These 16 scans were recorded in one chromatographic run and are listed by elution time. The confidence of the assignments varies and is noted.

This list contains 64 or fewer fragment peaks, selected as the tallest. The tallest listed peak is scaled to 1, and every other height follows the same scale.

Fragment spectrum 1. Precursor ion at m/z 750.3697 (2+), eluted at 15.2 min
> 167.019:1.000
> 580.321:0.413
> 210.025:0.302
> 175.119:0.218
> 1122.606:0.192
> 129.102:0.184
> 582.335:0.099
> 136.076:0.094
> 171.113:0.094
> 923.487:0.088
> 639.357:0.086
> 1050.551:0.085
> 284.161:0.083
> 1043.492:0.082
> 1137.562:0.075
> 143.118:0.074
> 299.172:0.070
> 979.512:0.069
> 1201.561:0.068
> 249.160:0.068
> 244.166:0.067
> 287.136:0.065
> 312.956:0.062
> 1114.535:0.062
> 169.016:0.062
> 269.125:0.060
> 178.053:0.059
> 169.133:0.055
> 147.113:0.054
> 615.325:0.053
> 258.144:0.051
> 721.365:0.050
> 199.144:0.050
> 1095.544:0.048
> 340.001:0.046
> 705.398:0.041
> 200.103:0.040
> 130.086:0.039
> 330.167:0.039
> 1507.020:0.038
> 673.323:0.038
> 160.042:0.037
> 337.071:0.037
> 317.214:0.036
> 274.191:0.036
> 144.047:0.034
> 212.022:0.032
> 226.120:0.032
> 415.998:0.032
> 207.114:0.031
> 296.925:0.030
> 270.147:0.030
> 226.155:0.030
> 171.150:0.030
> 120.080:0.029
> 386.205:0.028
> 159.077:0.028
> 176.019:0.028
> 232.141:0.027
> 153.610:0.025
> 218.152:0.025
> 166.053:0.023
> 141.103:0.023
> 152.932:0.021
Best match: VAQSAQT(fo)M(ox)GPPNVR
Estimated confidence: 85%
Lower-ranked matches: another sequence or form (15%)
Annotated peaks: 175.119 = y1, 274.191 = y2, 582.335 = y5, 639.357 = y6, 1043.492 = y9, 1114.535 = y10, 1201.561 = y11, 171.113 = b2, 299.172 = b3, 386.205 = b4, 1137.562 = y11-CH4SO, 143.118 = a2

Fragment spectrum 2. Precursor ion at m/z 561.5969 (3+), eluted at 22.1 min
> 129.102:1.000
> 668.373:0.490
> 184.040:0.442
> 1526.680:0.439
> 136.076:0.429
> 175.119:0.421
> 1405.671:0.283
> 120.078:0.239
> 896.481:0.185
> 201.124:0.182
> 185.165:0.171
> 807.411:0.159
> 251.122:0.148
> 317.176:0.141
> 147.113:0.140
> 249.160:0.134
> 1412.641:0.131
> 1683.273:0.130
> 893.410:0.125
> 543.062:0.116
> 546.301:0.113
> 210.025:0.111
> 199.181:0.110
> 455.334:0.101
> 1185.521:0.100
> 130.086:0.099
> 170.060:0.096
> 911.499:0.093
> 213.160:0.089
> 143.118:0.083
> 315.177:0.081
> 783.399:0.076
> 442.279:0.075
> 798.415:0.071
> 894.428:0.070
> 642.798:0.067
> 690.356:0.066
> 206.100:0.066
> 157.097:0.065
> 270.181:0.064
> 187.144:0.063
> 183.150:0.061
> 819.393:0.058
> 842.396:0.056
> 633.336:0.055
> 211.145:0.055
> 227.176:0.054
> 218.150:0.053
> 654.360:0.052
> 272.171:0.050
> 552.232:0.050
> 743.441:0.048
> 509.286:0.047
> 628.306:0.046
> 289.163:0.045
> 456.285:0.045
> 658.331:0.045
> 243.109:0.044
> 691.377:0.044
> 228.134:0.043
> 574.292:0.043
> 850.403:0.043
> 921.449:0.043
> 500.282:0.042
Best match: GVNGAVGSAEEGSGSINR with a sodium ion in place of a proton (+21.982 Da); the site is not settled
Estimated confidence: 90%
Lower-ranked matches: none found
Annotated peaks: 175.119 = y1, 289.163 = y2, 546.301 = y5, 633.336 = y6, 690.356 = y7, 819.393 = y8, 1185.521 = y12, 642.798 = y13++, 1412.641 = y15, 1526.680 = y16, 157.097 = b2, 129.102 = a2, 228.134 = int. GAV, 243.109 = int. NGA

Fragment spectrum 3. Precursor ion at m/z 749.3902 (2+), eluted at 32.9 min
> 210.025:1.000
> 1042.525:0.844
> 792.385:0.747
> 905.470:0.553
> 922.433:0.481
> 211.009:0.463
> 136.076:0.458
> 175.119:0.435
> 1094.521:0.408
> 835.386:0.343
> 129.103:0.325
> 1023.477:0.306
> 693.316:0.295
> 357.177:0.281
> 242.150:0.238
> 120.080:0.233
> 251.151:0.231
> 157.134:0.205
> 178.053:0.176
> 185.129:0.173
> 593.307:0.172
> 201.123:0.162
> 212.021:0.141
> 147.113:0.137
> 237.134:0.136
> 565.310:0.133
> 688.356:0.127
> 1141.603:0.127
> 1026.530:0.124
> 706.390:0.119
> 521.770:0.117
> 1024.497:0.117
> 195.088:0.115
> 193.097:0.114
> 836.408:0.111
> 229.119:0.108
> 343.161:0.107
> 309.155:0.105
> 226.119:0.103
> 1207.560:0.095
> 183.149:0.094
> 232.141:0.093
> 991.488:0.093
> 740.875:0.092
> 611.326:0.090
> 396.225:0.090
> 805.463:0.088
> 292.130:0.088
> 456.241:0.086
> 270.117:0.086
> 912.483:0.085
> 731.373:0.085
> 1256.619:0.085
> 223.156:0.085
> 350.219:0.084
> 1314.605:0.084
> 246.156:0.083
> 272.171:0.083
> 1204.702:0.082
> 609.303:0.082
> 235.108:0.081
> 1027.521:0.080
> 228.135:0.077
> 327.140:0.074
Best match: GALDVHLVTNSTRD
Estimated confidence: 90%
Lower-ranked matches: none found
Annotated peaks: 693.316 = y6, 792.385 = y7, 905.470 = y8, 1042.525 = y9, 521.770 = y9++, 1141.603 = y10, 1256.619 = y11, 242.150 = b3, 357.177 = b4, 456.241 = b5, 593.307 = b6, 706.390 = b7, 805.463 = b8, 565.310 = a6, 740.875 = precursor-NH3++, 350.219 = int. VHL

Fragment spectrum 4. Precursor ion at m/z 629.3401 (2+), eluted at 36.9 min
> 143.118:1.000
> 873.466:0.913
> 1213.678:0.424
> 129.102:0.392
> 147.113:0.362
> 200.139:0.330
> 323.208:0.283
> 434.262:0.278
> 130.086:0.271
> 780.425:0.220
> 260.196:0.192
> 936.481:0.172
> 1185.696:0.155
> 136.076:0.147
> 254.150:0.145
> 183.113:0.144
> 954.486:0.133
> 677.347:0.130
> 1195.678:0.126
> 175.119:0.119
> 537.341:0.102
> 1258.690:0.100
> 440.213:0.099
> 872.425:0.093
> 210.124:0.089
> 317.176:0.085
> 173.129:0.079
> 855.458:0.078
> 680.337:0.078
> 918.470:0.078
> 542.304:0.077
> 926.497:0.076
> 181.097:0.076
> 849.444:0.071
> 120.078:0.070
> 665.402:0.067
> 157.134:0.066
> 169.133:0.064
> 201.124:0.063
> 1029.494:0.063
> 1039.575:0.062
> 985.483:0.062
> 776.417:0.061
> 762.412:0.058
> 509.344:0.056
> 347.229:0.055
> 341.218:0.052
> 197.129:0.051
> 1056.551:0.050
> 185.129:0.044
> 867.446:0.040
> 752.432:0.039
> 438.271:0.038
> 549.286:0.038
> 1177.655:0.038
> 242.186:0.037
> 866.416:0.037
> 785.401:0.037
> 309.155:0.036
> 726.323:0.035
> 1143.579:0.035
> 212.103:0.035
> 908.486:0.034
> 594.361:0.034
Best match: LSAISSWHDIK with an M+1 precursor
Estimated confidence: 99%
Lower-ranked matches: none found
Annotated peaks: 147.113 = y1, 260.196 = y2, 785.401 = y6, 872.425 = y7, 1056.551 = y9, 1143.579 = y10, 201.124 = b2, 129.102 = y1-H2O, 130.086 = y1-NH3, 242.186 = y2-H2O, 183.113 = b2-H2O, 254.150 = b3-H2O, 173.129 = a2

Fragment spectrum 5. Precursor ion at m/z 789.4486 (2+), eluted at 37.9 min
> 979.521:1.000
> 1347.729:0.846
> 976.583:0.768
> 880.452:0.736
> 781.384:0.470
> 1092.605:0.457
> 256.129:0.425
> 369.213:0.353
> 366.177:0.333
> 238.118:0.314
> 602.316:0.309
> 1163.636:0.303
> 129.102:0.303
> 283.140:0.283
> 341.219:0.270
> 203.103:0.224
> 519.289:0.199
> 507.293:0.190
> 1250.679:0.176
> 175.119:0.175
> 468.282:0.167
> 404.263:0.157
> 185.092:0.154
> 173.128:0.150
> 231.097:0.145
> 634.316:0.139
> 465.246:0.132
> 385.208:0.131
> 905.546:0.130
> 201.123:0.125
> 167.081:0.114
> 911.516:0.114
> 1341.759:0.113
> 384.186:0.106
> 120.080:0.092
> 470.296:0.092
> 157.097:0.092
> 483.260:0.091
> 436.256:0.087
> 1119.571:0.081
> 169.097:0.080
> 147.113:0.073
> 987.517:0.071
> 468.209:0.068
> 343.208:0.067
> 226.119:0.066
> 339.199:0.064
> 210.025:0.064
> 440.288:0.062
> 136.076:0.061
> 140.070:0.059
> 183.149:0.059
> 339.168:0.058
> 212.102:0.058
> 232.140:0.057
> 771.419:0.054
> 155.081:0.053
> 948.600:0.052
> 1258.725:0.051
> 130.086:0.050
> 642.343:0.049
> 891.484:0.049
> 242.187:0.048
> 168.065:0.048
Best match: IKVEPAGPIAPGQTVT
Estimated confidence: 80%
Lower-ranked matches: another sequence or form (20%)
Annotated peaks: 602.316 = y6, 242.187 = b2, 470.296 = b4, 905.546 = b9, 976.583 = b10, 1258.725 = b13, 201.123 = y2-H2O, 1341.759 = b14-H2O

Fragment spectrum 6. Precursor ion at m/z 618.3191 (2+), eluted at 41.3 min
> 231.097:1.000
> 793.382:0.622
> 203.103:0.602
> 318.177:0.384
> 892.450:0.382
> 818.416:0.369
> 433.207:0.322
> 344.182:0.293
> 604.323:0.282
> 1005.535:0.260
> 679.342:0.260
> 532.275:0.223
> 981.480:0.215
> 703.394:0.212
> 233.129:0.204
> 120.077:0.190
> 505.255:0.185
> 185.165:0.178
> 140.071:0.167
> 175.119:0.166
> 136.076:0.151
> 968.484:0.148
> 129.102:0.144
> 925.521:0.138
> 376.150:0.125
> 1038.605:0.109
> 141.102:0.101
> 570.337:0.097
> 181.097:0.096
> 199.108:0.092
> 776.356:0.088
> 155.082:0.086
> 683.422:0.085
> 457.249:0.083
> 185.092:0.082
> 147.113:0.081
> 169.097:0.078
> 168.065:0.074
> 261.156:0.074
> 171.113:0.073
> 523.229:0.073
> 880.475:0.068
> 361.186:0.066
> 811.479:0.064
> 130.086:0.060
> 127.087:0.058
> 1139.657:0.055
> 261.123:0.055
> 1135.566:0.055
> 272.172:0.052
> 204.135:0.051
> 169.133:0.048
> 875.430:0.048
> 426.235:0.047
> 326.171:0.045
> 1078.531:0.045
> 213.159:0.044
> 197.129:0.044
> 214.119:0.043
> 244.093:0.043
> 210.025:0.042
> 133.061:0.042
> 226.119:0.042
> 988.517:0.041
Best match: VGPYDVVAMQR with an M+1 precursor
Estimated confidence: 99%
Lower-ranked matches: none found
Annotated peaks: 175.119 = y1, 505.255 = y4, 604.323 = y5, 703.394 = y6, 818.416 = y7, 981.480 = y8, 1078.531 = y9, 1135.566 = y10, 129.102 = a2, 136.076 = imm(Y)

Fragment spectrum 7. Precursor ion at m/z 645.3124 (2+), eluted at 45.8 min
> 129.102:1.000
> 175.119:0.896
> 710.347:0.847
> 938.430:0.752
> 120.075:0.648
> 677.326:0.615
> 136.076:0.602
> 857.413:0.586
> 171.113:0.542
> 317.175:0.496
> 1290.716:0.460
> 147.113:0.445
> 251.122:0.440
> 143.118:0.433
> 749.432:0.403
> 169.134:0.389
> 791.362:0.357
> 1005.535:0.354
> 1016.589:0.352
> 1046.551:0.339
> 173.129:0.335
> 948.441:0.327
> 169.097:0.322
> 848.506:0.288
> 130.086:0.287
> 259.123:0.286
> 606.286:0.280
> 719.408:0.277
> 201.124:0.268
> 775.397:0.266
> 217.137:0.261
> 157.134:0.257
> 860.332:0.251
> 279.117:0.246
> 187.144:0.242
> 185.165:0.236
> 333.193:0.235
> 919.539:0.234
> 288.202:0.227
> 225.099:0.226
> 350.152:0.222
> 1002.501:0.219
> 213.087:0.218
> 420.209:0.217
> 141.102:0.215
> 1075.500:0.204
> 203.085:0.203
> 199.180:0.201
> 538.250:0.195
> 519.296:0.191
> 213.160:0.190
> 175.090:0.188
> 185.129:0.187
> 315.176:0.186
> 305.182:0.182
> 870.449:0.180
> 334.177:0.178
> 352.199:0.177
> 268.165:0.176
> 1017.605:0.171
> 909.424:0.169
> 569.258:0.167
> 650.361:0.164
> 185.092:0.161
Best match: TLHFGQWMNR
Estimated confidence: 99%
Lower-ranked matches: none found
Annotated peaks: 175.119 = y1, 420.209 = y3, 606.286 = y4, 791.362 = y6, 938.430 = y7, 1075.500 = y8, 538.250 = y8++, 352.199 = b3, 187.144 = a2

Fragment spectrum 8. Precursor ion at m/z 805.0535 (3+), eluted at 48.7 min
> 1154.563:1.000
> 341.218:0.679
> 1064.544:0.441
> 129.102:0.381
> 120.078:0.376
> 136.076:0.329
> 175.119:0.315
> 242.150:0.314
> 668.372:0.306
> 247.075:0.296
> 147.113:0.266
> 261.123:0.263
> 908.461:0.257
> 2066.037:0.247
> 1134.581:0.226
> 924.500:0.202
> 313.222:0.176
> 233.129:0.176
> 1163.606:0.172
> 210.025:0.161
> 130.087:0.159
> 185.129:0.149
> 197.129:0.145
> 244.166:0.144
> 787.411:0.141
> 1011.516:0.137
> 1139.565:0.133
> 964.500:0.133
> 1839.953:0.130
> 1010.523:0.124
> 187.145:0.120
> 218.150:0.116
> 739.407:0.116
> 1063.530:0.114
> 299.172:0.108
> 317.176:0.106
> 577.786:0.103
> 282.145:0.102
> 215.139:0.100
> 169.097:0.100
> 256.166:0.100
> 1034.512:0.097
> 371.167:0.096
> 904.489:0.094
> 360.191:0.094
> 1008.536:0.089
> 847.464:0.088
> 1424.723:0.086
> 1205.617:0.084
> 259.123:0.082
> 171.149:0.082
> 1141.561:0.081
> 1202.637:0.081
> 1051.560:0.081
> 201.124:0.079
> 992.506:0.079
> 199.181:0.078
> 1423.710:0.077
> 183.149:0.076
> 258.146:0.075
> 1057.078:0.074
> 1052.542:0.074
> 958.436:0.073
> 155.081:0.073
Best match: MDTPELRPTTDFTPYAHATVK and a sodium ion in place of a proton (+21.982 Da), position not fixed by the fragments
Estimated confidence: 40%
Lower-ranked matches: another sequence or form (60%)
Annotated peaks: 147.113 = y1, 1839.953 = y16, 2066.037 = y18, 1141.561 = y20++, 247.075 = b2, 129.102 = y1-H2O, 130.087 = y1-NH3, 201.124 = y4-NH3++, 136.076 = imm(Y)

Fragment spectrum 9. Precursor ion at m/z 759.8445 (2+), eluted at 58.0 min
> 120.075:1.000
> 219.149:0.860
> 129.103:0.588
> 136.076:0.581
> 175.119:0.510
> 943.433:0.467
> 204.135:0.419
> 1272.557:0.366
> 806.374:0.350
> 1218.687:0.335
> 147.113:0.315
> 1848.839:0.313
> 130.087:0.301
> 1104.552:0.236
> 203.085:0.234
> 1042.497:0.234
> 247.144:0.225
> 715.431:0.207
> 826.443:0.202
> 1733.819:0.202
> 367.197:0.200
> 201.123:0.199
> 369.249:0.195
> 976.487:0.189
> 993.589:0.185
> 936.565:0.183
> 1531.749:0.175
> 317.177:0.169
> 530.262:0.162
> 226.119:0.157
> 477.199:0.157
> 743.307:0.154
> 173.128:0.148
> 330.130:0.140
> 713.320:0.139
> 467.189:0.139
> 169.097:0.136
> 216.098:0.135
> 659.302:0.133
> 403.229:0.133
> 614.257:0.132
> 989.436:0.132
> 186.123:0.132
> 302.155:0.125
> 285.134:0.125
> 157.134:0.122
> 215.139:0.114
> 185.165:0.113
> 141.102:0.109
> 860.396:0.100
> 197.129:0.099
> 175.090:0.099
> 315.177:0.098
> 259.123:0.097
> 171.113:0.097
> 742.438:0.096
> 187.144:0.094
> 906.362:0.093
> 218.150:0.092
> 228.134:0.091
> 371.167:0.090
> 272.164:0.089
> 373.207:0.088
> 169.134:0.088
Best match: FVDDVHFEYYGK
Estimated confidence: 90%
Lower-ranked matches: none found
Annotated peaks: 147.113 = y1, 204.135 = y2, 367.197 = y3, 530.262 = y4, 659.302 = y5, 806.374 = y6, 943.433 = y7, 1042.497 = y8, 1272.557 = y10, 247.144 = b2, 477.199 = b4, 713.320 = b6, 860.396 = b7, 989.436 = b8, 129.103 = y1-H2O, 130.087 = y1-NH3, 186.123 = y2-H2O, 219.149 = a2, 330.130 = int. VDD, 467.189 = int. DDVH, 136.076 = imm(Y)

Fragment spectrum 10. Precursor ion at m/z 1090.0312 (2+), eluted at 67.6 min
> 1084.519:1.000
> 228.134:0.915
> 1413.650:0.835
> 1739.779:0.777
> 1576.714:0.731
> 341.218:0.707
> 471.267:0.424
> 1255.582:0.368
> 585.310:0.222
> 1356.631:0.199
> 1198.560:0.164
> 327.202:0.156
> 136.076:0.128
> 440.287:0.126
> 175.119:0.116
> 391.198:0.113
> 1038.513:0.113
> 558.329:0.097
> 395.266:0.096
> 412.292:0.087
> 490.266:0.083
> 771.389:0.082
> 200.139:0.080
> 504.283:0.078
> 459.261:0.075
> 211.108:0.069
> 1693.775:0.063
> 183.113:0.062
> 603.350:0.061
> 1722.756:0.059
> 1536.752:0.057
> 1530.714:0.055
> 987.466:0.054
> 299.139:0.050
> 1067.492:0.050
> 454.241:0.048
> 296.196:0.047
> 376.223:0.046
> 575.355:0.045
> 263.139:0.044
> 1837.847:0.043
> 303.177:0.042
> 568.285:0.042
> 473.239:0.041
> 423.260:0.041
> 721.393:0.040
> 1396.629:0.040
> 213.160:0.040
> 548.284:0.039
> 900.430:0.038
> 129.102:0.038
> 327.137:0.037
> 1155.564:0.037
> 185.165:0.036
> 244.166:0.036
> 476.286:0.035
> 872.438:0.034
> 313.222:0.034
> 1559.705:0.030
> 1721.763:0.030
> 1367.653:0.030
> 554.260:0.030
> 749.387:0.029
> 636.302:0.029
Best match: LNDAQ(deam)VFAYHELIDHYTK with an M+1 precursor
Estimated confidence: 15%
Lower-ranked matches: GFADRIYEAAGPYGRTFMR with an M+1 precursor (10%); another sequence or form (75%)
Annotated peaks for the leading candidate: 548.284 = y4, 1155.564 = y9, 1536.752 = y12, 228.134 = b2, 129.102 = y1-H2O, 872.438 = y7-NH3, 211.108 = b2-NH3, 749.387 = b13-H2O++, 200.139 = a2, 136.076 = imm(Y)

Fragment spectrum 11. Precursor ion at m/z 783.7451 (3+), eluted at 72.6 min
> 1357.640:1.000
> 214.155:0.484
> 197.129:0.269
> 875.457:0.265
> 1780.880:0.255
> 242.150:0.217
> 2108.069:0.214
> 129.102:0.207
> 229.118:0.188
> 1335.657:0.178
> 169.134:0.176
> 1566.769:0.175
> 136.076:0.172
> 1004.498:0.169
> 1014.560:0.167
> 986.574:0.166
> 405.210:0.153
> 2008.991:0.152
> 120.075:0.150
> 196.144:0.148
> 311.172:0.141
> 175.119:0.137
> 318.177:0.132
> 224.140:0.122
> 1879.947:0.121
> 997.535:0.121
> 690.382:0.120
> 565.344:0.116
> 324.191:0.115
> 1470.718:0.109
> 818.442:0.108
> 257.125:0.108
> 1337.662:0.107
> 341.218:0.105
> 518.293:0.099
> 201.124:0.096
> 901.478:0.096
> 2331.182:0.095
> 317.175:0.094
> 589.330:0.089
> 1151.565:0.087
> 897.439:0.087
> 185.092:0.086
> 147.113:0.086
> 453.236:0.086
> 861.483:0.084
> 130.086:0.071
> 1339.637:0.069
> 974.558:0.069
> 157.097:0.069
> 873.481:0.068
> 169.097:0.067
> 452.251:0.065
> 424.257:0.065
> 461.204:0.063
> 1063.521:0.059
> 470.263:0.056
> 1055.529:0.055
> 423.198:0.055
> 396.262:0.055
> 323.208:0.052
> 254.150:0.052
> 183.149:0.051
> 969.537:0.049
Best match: not identified

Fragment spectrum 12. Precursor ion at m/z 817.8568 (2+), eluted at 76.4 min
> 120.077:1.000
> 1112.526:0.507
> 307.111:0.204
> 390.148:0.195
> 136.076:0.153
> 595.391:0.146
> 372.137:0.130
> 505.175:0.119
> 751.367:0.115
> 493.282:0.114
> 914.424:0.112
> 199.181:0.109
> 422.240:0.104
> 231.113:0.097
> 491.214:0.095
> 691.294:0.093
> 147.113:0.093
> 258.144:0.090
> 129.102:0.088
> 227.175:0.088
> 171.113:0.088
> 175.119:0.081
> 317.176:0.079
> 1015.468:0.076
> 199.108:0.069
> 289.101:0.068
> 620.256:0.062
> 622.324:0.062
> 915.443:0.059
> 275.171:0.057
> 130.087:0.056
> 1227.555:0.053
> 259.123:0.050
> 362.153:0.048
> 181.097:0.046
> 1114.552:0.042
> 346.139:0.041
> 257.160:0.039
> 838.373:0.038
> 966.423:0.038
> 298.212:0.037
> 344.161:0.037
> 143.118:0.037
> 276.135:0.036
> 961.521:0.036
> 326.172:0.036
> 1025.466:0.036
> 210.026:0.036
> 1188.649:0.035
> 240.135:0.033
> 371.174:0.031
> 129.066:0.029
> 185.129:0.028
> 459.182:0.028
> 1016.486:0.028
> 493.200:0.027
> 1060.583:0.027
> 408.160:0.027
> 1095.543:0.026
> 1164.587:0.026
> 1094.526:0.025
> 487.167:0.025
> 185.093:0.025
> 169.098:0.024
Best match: (fo)-MFTDPTYEEAFQK
Estimated confidence: 80%
Lower-ranked matches: another sequence or form (20%)
Annotated peaks: 147.113 = y1, 275.171 = y2, 422.240 = y3, 493.282 = y4, 622.324 = y5, 751.367 = y6, 914.424 = y7, 1015.468 = y8, 1112.526 = y9, 1227.555 = y10, 307.111 = b2, 408.160 = b3, 129.102 = y1-H2O, 130.087 = y1-NH3, 257.160 = y2-H2O, 258.144 = y2-NH3, 1094.526 = y9-H2O, 289.101 = b2-H2O, 390.148 = b3-H2O, 505.175 = b4-H2O, 171.113 = int. PT-CO, 181.097 = int. PT-H2O, 199.108 = int. PT, 276.135 = int. FQ, 491.214 = int. PTYE, 620.256 = int. PTYEE, 691.294 = int. PTYEEA, 136.076 = imm(Y)

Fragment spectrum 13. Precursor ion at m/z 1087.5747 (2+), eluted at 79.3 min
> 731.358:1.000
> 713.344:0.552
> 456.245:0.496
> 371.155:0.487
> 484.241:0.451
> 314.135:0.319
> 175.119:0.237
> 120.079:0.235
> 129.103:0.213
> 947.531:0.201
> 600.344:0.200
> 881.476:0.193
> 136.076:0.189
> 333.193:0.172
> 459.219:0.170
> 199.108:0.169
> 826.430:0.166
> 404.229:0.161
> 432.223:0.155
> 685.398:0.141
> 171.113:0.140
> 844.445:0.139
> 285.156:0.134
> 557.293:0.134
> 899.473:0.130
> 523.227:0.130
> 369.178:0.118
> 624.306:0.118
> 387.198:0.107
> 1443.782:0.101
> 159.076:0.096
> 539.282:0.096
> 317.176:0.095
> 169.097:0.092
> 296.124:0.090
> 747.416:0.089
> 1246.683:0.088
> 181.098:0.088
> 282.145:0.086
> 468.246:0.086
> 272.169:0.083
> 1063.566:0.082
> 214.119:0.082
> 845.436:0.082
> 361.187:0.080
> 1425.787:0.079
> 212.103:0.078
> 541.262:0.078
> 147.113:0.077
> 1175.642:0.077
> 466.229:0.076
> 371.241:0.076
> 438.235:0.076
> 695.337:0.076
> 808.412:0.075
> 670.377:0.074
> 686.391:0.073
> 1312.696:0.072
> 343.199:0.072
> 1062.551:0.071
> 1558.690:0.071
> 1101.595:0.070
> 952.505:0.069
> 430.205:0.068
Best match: FGGVAPTTSVALGTALPTDGIGTA
Estimated confidence: 90%
Lower-ranked matches: none found
Annotated peaks: 844.445 = y9, 361.187 = b4, 432.223 = b5, 1101.595 = b12, 1443.782 = b16, 343.199 = y4-H2O, 713.344 = y8-H2O, 826.430 = y9-H2O, 1312.696 = b15-H2O, 1425.787 = b16-H2O, 333.193 = a4, 404.229 = a5, 214.119 = int. GGV, 285.156 = int. GGVA, 296.124 = int. PTD-H2O, 314.135 = int. PTD, 371.155 = int. PTDG, 484.241 = int. PTDGI, 541.262 = int. PTDGIG, 557.293 = int. PTTSVA, 120.079 = imm(F)

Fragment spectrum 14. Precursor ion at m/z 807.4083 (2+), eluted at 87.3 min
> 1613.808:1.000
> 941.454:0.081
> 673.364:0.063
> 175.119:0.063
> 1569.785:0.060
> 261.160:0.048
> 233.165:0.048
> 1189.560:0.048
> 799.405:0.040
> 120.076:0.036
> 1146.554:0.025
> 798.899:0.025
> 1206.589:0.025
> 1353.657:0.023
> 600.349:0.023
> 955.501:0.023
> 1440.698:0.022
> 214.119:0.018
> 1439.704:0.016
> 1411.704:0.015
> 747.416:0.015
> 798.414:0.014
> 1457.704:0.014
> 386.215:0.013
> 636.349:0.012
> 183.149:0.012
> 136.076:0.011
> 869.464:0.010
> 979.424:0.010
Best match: LFFPLWDVSTPNR, carrying a sodium ion in place of a proton (+21.982 Da) at an undetermined site
Estimated confidence: 40%
Lower-ranked matches: another sequence or form (60%)
Annotated peaks: 175.119 = y1, 386.215 = y3, 673.364 = y6, 1206.589 = y10, 1353.657 = y11, 261.160 = b2, 941.454 = b7, 1439.704 = b12, 979.424 = y8-NH3, 1189.560 = y10-NH3, 600.349 = b5-H2O, 233.165 = a2, 1411.704 = a12, 798.899 = precursor-NH3++, 1613.808 = precursor, 799.405 = precursor-NH3++ isotope, 1440.698 = b12 isotope

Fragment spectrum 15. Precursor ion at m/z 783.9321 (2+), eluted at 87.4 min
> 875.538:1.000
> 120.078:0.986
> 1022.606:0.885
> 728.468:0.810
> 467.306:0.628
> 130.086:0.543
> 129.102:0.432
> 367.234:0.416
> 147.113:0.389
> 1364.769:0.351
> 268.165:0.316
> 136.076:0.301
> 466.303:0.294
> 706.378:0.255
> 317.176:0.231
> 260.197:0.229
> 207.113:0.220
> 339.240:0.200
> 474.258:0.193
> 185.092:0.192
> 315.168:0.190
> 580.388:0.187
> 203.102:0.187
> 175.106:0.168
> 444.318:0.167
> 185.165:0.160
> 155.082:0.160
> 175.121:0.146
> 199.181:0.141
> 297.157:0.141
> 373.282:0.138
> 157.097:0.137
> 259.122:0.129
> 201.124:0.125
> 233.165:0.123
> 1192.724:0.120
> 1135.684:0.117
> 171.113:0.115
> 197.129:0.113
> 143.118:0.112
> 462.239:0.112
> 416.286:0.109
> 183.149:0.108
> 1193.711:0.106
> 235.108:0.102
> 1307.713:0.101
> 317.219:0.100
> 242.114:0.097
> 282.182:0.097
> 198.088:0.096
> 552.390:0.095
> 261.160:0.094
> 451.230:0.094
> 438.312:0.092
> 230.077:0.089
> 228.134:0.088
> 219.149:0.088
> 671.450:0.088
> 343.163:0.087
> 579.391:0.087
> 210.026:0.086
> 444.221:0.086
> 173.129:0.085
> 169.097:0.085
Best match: TTGN(deam)GLFFGGGLALLK
Estimated confidence: 98%
Lower-ranked matches: none found
Annotated peaks: 147.113 = y1, 260.197 = y2, 373.282 = y3, 444.318 = y4, 671.450 = y7, 728.468 = y8, 875.538 = y9, 1022.606 = y10, 1135.684 = y11, 1192.724 = y12, 1364.769 = y14, 203.102 = b2, 129.102 = y1-H2O, 130.086 = y1-NH3, 185.092 = b2-H2O, 242.114 = b3-H2O, 175.106 = a2, 143.118 = int. GL-CO, 171.113 = int. GL, 228.134 = int. GGL, 230.077 = int. GN(deam)G, 233.165 = int. LF-CO, 261.160 = int. LF, 343.163 = int. GN(deam)GL, 120.078 = imm(F)

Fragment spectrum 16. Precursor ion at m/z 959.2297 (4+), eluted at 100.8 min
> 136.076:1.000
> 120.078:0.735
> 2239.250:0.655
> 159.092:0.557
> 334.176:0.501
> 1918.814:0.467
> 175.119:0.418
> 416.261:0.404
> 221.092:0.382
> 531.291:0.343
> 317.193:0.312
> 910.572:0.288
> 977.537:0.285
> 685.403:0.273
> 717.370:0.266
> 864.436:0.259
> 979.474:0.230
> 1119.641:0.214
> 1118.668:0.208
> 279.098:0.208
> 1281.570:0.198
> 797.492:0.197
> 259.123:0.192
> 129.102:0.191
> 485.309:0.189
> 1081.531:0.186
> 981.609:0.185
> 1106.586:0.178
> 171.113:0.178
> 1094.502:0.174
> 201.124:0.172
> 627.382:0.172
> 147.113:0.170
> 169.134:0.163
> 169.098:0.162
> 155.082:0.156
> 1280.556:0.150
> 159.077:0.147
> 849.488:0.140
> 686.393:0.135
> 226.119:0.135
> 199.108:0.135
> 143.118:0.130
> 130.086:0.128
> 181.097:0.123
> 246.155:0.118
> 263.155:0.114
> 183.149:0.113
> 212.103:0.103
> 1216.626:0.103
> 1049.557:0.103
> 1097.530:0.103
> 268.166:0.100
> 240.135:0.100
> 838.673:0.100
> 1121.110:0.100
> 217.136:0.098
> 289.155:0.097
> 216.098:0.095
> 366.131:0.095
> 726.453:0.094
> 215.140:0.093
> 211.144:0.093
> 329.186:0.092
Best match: YGLMENGSVWGHGAYLGPDFSAEYLHALAVAAGPALK with an M+1 precursor
Estimated confidence: 70%
Lower-ranked matches: YGLMEN(deam)GSVWGHGAYLGPDFSAEYLHALAVAAGPALK (20%)
Annotated peaks for the leading candidate: 147.113 = y1, 485.309 = y5, 627.382 = y7, 726.453 = y8, 797.492 = y9, 910.572 = y10, 981.609 = y11, 1118.668 = y12, 1049.557 = y21++, 221.092 = b2, 334.176 = b3, 129.102 = y1-H2O, 130.086 = y1-NH3, 226.119 = int. AGP, 268.166 = int. LGP, 136.076 = imm(Y), 159.092 = imm(W)

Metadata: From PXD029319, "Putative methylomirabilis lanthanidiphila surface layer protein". This sample is of Candidatus Methylomirabilis lanthanidiphila origin. The study asks what gives Methylomirabilis lanthanidiphila its polygonal cell shape and identifies its surface layer (S-layer) protein. S-layer patches were enriched from an anaerobic methane-oxidizing bioreactor enrichment culture by SDS boiling and ultracentrifugation, then digested in solution and analysed by shotgun proteomics, including a check for glycosylation. Recorded for this sample: material: enriched S-layer patches from bioreactor enrichment culture; medium: nitrite mineral medium with methane; extract: S-layer enrichment (SDS boiling, ultracentrifugation). Proteins were subjected to digestion with trypsin. Instrument for these spectra: Q Exactive.